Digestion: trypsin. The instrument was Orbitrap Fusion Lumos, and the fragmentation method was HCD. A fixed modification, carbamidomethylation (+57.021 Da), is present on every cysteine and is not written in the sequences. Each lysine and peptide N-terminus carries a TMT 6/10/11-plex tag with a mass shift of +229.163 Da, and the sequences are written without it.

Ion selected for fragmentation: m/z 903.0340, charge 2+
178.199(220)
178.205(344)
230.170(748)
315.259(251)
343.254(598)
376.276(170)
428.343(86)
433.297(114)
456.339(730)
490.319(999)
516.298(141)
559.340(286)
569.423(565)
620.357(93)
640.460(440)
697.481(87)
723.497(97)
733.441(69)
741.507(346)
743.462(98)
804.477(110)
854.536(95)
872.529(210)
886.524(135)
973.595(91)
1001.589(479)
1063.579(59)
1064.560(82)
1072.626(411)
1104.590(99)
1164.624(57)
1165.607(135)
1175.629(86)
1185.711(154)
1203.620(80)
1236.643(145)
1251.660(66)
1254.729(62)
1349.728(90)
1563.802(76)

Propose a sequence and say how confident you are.
LLLATM[Oxidation]EALNGGK, near certain, 99%

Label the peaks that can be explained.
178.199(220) [?]
178.205(344) [?]
230.170(748) [whole tag]
315.259(251) [a1]
343.254(598) [b1]
376.276(170) [y1]
428.343(86) [a2]
433.297(114) [y2]
456.339(730) [b2]
490.319(999) [y3]
516.298(141) [?]
559.340(286) [?]
569.423(565) [b3]
620.357(93) [?]
640.460(440) [b4]
697.481(87) [?]
723.497(97) [b5-H2O]
733.441(69) [?]
741.507(346) [b5]
743.462(98) [?]
804.477(110) [?]
854.536(95) [?]
872.529(210) [?]
886.524(135) [?]
973.595(91) [?]
1001.589(479) [?]
1063.579(59) [?]
1064.560(82) [y8]
1072.626(411) [?]
1104.590(99) [?]
1164.624(57) [?]
1165.607(135) [y9]
1175.629(86) [?]
1185.711(154) [?]
1203.620(80) [?]
1236.643(145) [y10]
1251.660(66) [?]
1254.729(62) [?]
1349.728(90) [y11]
1563.802(76) [?]

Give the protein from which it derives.
Aldehyde dehydrogenase 1A1 (Aldh1a1, P24549), residues 101 to 113.

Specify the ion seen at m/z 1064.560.
m/z 1064.560 is assigned as y8, that is, the last 8 residues (MEALNGGK), charge 1+.

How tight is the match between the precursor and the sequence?
Calculated m/z: 903.0340; error: 0.0 ppm.